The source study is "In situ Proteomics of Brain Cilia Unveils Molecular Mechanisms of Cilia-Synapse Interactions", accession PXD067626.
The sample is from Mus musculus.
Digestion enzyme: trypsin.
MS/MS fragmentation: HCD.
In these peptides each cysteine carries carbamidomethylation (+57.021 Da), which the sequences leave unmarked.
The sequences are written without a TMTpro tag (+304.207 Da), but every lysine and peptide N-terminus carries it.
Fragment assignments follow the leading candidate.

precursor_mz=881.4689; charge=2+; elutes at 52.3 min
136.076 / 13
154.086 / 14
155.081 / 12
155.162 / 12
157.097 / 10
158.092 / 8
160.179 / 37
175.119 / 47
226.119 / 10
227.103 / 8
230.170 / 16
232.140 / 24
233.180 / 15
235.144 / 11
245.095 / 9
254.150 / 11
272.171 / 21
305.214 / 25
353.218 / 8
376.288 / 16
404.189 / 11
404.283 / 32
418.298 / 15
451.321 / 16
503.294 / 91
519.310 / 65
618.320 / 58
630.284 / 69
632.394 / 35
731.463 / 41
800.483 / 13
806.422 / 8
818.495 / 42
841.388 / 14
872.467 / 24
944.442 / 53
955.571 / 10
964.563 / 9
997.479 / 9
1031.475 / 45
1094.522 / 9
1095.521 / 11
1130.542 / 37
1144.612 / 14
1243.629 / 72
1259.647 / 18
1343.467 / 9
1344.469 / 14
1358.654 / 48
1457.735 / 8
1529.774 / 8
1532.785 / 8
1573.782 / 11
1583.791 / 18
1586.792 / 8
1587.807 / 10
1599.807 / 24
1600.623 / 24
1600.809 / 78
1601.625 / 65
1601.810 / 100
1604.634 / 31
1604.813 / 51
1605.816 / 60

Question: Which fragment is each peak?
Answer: 175.12 (y1 +R); 503.29 (y5); 618.32 (y6 +N(+0.98)); 944.44 (y10); 1031.48 (y11 +S); 1130.54 (y12 +V); 1243.63 (y13 +I); 1358.65 (y14 +D); 404.28 (b1 +V); 519.31 (b2 +D); 632.39 (b3 +I); 731.46 (b4 +V); 818.50 (b5 +S); 1144.61 (b9); 1259.65 (b10 +N(+0.98)); 1587.81 (b14); 158.09 (y1-NH3); 800.48 (b5-H2O); 376.29 (a1); 872.47 (precursor-H2O^2+); 155.08 (internal PG); 305.21 (whole tag)

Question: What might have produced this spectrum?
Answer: VDIVSPGGDN(+0.98)AGSLR
Probability correct: 99%

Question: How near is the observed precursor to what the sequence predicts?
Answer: Since the calculated m/z is 881.4687, the error works out to +0.2 ppm.